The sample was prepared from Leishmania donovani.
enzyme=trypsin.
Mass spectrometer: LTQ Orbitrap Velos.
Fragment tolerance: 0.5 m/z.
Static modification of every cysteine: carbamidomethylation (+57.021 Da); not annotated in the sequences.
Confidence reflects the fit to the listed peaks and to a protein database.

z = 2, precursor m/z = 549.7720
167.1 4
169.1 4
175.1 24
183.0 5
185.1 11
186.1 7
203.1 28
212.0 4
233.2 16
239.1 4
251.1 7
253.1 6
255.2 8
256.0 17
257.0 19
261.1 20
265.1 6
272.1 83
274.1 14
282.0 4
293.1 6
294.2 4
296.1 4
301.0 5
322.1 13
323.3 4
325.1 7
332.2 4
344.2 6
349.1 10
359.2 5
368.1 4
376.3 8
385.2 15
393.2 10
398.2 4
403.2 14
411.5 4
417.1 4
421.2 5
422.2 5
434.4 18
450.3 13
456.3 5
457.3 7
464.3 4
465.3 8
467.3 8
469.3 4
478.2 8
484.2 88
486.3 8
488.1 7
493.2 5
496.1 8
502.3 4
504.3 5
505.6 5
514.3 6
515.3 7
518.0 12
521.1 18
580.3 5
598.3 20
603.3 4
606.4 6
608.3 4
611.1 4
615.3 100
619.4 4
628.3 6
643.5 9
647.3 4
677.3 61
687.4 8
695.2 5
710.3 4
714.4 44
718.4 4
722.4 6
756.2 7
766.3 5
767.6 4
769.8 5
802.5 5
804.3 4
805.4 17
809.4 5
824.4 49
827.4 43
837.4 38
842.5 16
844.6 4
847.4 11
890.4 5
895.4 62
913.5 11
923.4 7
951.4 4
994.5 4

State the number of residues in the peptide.
The peptide is 10 residues long.

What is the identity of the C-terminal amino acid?
R (arginine).

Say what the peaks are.
175.1: y1 +R; 272.1: y2 +P; 615.3: y5 +MPD; 714.4: y6 +V; 842.5: y7 +Q; 913.5: y8 +A; 257.0: b3 +NAA; 385.2: b4 +Q; 827.4: b8; 169.1: b2-NH3; 239.1: b3-H2O; 368.1: b4-NH3; 695.2: b7-NH3; 467.3: b5-NH3 or y4-NH3; 484.2: y4 or b5

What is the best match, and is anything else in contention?
* NAAQVMPDPR (confidence 0.99)

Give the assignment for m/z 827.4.
The ion at m/z 827.4 is b8, corresponding to the first 8 residues (NAAQVMPD), charge 1+.